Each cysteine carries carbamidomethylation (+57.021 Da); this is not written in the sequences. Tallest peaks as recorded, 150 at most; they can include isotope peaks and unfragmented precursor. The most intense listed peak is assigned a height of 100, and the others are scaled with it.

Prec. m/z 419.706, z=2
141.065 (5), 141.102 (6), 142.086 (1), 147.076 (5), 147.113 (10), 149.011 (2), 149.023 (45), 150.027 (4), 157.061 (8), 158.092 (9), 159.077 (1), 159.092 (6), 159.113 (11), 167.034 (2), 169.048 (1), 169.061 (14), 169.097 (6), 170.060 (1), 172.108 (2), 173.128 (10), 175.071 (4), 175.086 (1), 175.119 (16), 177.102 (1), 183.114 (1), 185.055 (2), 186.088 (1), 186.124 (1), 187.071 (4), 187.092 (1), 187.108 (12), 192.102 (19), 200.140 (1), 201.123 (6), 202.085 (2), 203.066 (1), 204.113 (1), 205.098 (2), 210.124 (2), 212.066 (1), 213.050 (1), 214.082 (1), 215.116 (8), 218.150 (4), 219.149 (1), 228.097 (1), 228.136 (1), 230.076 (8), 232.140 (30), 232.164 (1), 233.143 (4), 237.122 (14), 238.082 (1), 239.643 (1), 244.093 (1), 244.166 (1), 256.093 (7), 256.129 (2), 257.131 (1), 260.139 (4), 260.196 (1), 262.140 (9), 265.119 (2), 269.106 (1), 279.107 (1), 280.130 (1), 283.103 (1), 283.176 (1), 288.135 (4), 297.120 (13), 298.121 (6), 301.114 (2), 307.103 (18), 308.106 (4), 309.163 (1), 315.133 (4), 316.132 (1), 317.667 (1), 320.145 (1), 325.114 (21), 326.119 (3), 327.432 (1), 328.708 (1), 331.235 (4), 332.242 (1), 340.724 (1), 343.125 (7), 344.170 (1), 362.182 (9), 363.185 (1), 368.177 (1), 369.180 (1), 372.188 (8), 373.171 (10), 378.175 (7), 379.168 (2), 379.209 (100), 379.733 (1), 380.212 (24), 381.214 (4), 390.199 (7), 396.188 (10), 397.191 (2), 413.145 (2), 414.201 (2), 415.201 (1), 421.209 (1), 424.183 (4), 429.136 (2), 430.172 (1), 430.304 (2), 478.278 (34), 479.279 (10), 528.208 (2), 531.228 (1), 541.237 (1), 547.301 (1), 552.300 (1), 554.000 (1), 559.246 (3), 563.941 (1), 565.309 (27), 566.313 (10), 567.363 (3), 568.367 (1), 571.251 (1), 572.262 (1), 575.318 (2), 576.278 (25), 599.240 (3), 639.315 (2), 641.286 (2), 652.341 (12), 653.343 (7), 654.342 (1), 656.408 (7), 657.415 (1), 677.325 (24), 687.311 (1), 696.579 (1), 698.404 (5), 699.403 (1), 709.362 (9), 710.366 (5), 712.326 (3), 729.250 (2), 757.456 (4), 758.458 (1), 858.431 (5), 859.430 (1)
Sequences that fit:
1) EGSSVFGR - high
PTMs: none
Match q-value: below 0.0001
Taxon: Bdellovibrio bacteriovorus
Observed mass: 837.397 Da
Residues whose order the peaks leave open: none
Peaks accounted for: 158.092 [y1-NH3] | 159.077 [a2] | 169.061 [b2-H2O] | 175.119 [y1] | 187.071 [b2] | 215.116 [y2-NH3] | 232.140 [y2] | 233.143 [y2 isotope] | 239.643 [y4^2] | 256.093 [b3-H2O] | 317.667 [y6-H2O^2] | 343.125 [b4-H2O] | 362.182 [y3-NH3] | 363.185 [y3-NH3 isotope] | 379.209 [y3] | 380.212 [y3 isotope] | 381.214 [y3 2nd isotope] | 421.209 [internal SSVF] | 478.278 [y4] | 479.279 [y4 isotope] | 547.301 [y5-H2O] | 565.309 [y5] | 566.313 [y5 isotope] | 652.341 [y6] | 653.343 [y6 isotope] | 654.342 [y6 2nd isotope] | 709.362 [y7] | 710.366 [y7 isotope]
Likely interfering peptide: VDNACMHVLAK (3+, m/z 419.87): 147.113 [y1] | 218.150 [y2] | 331.235 [y3] | 430.304 [y4] | 567.363 [y5] | 698.404 [y6] | 858.431 [y7]

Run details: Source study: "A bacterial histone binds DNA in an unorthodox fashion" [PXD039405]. Proteins were digested with trypsin. Peptides were fragmented with HCD.